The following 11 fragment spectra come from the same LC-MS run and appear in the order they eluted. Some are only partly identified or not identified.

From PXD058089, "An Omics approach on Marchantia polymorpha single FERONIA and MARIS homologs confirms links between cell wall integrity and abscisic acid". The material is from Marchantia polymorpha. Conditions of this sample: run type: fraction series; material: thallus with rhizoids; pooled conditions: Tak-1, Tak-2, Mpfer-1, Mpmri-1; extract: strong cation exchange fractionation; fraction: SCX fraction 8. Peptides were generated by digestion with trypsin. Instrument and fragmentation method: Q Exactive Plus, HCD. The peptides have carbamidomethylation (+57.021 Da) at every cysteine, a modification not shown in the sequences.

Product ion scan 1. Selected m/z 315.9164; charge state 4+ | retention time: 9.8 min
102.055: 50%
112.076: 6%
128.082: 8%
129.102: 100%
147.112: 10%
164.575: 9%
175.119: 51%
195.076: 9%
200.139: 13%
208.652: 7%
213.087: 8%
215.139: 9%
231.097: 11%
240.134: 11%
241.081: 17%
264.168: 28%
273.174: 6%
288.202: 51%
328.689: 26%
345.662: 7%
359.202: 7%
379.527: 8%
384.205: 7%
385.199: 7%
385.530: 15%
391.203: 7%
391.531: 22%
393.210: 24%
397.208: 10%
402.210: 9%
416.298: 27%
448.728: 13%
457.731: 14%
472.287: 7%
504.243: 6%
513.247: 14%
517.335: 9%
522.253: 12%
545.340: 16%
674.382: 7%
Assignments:
y1+: 175.119
y2+: 288.202
y3+: 416.298
y3++: 208.652
y4+: 545.340
y4++: 273.174
y5+: 674.382
y9+++: 397.208
b2+: 200.139
y4-H2O++: 264.168
y5-H2O++: 328.689
y6-H2O++: 393.210
y7-H2O++: 457.731
y8-H2O++: 522.253
imm(E): 102.055
What it could be:
- AKEEEEEKIR (50%)
- AKEEEEEKLR (50%)

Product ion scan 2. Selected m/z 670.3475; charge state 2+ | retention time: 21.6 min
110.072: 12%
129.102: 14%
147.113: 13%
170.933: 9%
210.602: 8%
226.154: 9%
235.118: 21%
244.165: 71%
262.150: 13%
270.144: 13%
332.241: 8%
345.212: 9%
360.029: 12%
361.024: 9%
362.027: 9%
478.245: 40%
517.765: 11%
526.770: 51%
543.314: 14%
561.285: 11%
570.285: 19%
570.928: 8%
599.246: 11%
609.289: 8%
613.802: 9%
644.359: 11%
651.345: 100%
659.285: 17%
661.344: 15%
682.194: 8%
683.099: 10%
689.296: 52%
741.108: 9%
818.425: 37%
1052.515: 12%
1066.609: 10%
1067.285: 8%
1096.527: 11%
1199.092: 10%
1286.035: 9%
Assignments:
y1+: 147.113
y2+: 244.165
y3+: 345.212
y5+: 543.314
y6+: 644.359
y8+: 818.425
y9++: 478.245
y10++: 526.770
y11++: 570.285
y12++: 613.802
b6+: 609.289
b11+: 1096.527
y1-H2O+: 129.102
y2-H2O+: 226.154
y10-H2O++: 517.765
y11-H2O++: 561.285
b3-H2O+: 270.144
prec-H2O++: 661.344
internal PH: 235.118
imm(H): 110.072
What it could be:
- ISSPHSSTPTTPK (99%)
Calculated monoisotopic mass: 1338.6779 Da
Intensity explained: 54%
Order not shown by the fragments: P9-T10

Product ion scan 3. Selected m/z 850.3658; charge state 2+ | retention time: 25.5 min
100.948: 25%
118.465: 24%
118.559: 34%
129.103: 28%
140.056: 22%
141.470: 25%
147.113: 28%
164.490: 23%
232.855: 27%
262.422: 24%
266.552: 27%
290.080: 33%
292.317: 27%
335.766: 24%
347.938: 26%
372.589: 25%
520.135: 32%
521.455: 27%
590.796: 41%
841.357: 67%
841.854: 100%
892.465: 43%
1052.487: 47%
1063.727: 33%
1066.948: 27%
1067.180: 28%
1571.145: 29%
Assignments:
y1+: 147.113
y7+: 892.465
y8+: 1052.487
y9++: 590.796
b2+: 290.080
b4+: 520.135
y1-H2O+: 129.103
prec-H2O++: 841.357
prec-NH3++: 841.854
What it could be:
- CEDDKCPRPMTYK (90%)
Calculated monoisotopic mass: 1698.7164 Da
Intensity explained: 47%
Order not shown by the fragments: C1-E2, P7-Y12

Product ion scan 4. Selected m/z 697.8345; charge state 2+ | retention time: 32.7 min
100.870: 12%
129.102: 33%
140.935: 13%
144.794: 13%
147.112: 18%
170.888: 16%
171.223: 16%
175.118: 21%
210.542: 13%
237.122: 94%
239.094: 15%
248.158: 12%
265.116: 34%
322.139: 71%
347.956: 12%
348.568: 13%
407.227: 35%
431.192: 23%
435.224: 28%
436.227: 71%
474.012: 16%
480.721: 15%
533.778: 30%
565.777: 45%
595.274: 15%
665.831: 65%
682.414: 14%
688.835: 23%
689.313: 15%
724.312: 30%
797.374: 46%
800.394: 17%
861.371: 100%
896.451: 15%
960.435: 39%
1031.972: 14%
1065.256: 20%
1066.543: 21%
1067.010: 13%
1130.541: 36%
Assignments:
y1+: 147.112
y2+: 248.158
y5+: 595.274
y6+: 724.312
y7+: 861.371
y7++: 431.192
y8+: 960.435
y8++: 480.721
y10+: 1130.541
y10++: 565.777
b2+: 265.116
b3+: 322.139
b4+: 435.224
b7+: 800.394
y1-H2O+: 129.102
y7-CH4SO+: 797.374
y10-CH4SO+: 1066.543
y10-CH4SO++: 533.778
a2+: 237.122
a4+: 407.227
prec-CH4SO++: 665.831
prec-H2O++: 688.835
prec-NH3++: 689.313
What it could be:
- TYGLVHEEAM(ox)TK (99%)
Calculated monoisotopic mass: 1393.6548 Da
Intensity explained: 73%
Order not shown by the fragments: T1-Y2, E8-M10

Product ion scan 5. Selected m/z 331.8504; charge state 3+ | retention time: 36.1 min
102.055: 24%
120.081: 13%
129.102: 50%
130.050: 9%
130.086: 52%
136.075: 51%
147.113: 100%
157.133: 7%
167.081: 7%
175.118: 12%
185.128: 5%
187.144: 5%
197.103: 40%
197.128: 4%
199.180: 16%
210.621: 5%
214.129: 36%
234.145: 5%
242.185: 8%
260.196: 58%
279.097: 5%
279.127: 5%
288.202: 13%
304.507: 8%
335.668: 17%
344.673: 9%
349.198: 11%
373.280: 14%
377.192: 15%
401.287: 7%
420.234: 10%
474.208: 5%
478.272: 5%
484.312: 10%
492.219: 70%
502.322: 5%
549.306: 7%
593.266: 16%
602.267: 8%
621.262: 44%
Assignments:
y1+: 147.113
y2+: 260.196
y3+: 373.280
y3++: 187.144
y4+: 502.322
b2+: 214.129
b3+: 377.192
b4+: 492.219
b5+: 621.262
y1-H2O+: 129.102
y1-NH3+: 130.086
y2-H2O+: 242.185
y4-H2O+: 484.312
b2-NH3+: 197.103
b4-H2O+: 474.208
a3+: 349.198
a5+: 593.266
internal YD: 279.097
imm(E): 102.055
imm(Y): 136.075
What it could be:
- GRYDEIIK (99%)
Calculated monoisotopic mass: 992.5291 Da
Intensity explained: 78%
Order not shown by the fragments: G1-R2

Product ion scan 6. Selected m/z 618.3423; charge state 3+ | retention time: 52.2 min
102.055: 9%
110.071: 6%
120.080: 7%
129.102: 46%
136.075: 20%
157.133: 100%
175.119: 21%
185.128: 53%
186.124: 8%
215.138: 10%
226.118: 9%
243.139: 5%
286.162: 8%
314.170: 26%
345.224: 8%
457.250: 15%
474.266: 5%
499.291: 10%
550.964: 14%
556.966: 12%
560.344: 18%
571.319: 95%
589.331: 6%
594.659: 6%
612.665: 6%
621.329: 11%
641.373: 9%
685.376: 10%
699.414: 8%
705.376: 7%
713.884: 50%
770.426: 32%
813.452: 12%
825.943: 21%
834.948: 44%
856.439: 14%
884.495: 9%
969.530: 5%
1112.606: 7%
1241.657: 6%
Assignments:
y1+: 175.119
y3+: 345.224
y4+: 474.266
y5+: 571.319
y5++: 286.162
y6+: 699.414
y7+: 813.452
y8+: 884.495
y9++: 499.291
y10+: 1112.606
y11+: 1241.657
y11++: 621.329
y12++: 685.376
y13++: 713.884
y14++: 770.426
y15++: 834.948
y15+++: 556.966
y16+++: 594.659
b2+: 185.128
b3+: 314.170
b8+: 856.439
b9+: 969.530
y13-NH3++: 705.376
y15-H2O++: 825.943
a2+: 157.133
prec-NH3+++: 612.665
internal GK: 186.124
imm(E): 102.055
What it could be:
- AIELGKEDLANKPEAVR (99%)
Calculated monoisotopic mass: 1852.0054 Da
Intensity explained: 78%
Order not shown by the fragments: A15-V16

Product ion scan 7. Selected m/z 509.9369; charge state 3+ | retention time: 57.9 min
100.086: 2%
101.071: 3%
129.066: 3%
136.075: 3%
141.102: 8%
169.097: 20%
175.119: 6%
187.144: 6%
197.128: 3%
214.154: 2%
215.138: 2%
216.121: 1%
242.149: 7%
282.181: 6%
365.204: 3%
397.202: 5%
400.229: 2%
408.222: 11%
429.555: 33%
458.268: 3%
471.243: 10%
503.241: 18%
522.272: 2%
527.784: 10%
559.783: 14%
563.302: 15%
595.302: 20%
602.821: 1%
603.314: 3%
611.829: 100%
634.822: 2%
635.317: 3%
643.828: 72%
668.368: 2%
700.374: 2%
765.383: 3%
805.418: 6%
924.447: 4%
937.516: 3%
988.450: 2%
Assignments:
y1+: 175.119
y4+: 522.272
y6++: 397.202
y8++: 503.241
y9++: 559.783
y10++: 595.302
y11++: 643.828
y11+++: 429.555
y12++: 700.374
b2+: 129.066
b3+: 242.149
y4-CH4SO+: 458.268
y6-CH4SO++: 365.204
y8-NH3+: 988.450
y8-CH4SO++: 471.243
y9-CH4SO++: 527.784
y10-CH4SO++: 563.302
y11-CH4SO++: 611.829
y11-H2O++: 634.822
y11-NH3++: 635.317
y12-CH4SO++: 668.368
a2+: 101.071
a3+: 214.154
internal AIP: 282.181
What it could be:
- GAIPALPDRDTVM(ox)R (99%)
Calculated monoisotopic mass: 1526.7875 Da
Intensity explained: 81%
Order not shown by the fragments: G1-A2, P7-D8, R9-D10, T11-M13

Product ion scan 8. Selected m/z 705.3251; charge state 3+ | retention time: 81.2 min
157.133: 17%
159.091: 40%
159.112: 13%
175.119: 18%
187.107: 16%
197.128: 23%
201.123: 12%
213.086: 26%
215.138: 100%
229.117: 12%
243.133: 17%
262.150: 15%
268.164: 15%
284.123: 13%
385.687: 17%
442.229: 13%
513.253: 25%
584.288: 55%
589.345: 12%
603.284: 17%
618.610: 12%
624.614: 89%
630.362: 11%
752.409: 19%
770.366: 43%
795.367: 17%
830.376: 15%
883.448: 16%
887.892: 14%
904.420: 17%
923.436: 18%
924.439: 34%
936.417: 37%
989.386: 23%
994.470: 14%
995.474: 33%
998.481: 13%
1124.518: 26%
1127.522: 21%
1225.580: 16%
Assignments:
y1+: 175.119
y2+: 262.150
y4+: 513.253
y5+: 584.288
y6+: 770.366
y6++: 385.687
y7+: 883.448
y7++: 442.229
y8+: 998.481
y9+: 1127.522
y14++: 830.376
y15++: 887.892
y16++: 936.417
y16+++: 624.614
b2+: 243.133
y16-CH4SO++: 904.420
a2+: 215.138
internal SI: 201.123
internal PD: 213.086
internal DL: 229.117
internal PDA: 284.123
imm(W): 159.091
What it could be:
- ELPDANM(ox)SIEDLWANHSR (99%)
Calculated monoisotopic mass: 2112.9535 Da
Intensity explained: 65%
Order not shown by the fragments: E1-L2, A5-I9, N15-H16

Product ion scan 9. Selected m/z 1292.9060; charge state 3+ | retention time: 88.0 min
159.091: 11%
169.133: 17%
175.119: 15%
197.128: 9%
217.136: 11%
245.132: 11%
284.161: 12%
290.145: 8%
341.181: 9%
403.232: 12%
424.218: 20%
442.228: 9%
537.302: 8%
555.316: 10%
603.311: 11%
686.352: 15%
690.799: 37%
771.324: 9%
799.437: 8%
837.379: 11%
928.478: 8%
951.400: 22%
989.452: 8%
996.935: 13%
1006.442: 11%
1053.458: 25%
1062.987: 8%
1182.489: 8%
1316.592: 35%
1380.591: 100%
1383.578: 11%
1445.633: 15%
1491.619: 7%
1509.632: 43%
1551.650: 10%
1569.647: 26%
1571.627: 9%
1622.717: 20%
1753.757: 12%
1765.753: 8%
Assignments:
y1+: 175.119
y2+: 290.145
y3+: 403.232
y5+: 603.311
y7+: 837.379
y9+: 1053.458
y10+: 1182.489
y12+: 1380.591
y12++: 690.799
y13+: 1509.632
y14+: 1622.717
y15+: 1753.757
b2+: 245.132
b8+: 951.400
b12+: 1383.578
b13+: 1569.647
b15+: 1765.753
y9-CH4SO+: 989.452
y12-CH4SO+: 1316.592
y13-CH4SO+: 1445.633
y13-H2O+: 1491.619
b18-H2O++: 996.935
a2+: 217.136
internal PV-CO: 169.133
internal PV: 197.128
internal PVS: 284.161
internal PVSG: 341.181
internal PVSGT: 442.228
internal PVSGTL: 555.316
imm(W): 159.091
What it could be:
- LMDYGYHAPTM(ox)SWPVSGTLMIEPTESESM(ox)AELDR (90%)
Calculated monoisotopic mass: 3875.7039 Da
Intensity explained: 84%
Order not shown by the fragments: L1-M2, D3-A8, P9-S12, P14-V15, S16-L19, P23-T24, S26-E27, S28-M29, A30-E31

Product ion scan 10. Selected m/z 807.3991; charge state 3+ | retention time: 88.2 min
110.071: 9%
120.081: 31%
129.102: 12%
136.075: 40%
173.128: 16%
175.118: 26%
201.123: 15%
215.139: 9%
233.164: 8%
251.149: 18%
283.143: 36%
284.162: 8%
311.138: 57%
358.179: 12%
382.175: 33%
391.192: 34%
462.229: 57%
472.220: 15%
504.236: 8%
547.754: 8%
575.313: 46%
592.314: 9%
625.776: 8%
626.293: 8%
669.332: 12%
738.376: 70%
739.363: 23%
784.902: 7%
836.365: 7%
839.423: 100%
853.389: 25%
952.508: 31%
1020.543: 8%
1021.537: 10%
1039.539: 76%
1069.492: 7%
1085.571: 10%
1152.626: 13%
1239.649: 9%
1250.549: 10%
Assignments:
y1+: 175.118
y3+: 391.192
y4+: 462.229
y5+: 575.313
y6+: 738.376
y7+: 839.423
y8+: 952.508
y9+: 1039.539
y10+: 1152.626
y11+: 1239.649
b2+: 311.138
b3+: 382.175
b5+: 592.314
b7+: 853.389
y9-H2O+: 1021.537
b7-NH3+: 836.365
b12-H2O+: 1250.549
a2+: 283.143
internal SL-CO: 173.128
internal SL: 201.123
internal LT: 215.139
internal PIM(ox): 358.179
internal PIM(ox)N: 472.220
internal PIM(ox)NPG: 626.293
imm(F): 120.081
imm(Y): 136.075
What it could be:
- YFAPIM(ox)NPGSSSLSLTYLASER (99%)
Calculated monoisotopic mass: 2419.1730 Da
Intensity explained: 84%
Order not shown by the fragments: Y1-F2, P4-I5, M6-N7, P8-S11, S20-E21

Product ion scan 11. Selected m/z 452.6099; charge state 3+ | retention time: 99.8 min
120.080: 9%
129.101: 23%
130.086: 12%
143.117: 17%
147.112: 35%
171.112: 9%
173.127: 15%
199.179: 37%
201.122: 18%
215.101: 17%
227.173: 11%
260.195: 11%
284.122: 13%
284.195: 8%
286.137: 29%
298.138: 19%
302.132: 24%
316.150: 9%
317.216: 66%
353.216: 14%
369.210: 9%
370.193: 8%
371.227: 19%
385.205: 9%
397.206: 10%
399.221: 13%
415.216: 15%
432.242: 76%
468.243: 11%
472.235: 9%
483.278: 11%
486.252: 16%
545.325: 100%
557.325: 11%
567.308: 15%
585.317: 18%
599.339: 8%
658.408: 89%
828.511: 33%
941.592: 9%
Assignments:
y1+: 147.112
y2+: 260.195
y3+: 317.216
y4+: 432.242
y5+: 545.325
y6+: 658.408
y8+: 828.511
y9+: 941.592
b2+: 215.101
b3+: 302.132
b4+: 415.216
b6+: 585.317
y1-H2O+: 129.101
y1-NH3+: 130.086
b3-H2O+: 284.122
b4-H2O+: 397.206
b6-H2O+: 567.308
a6+: 557.325
internal LG-CO: 143.117
internal LG: 171.112
internal SL-CO: 173.127
internal LL-CO: 199.179
internal SL: 201.122
internal LL: 227.173
internal LLG: 284.195
internal IDG: 286.137
internal DSL-H2O: 298.138
internal DSL: 316.150
internal SLLG: 371.227
internal LIDG: 399.221
What it could be:
- VDSLLGLLIDGLK (99%)
Calculated monoisotopic mass: 1354.8072 Da
Intensity explained: 88%
Order not shown by the fragments: V1-D2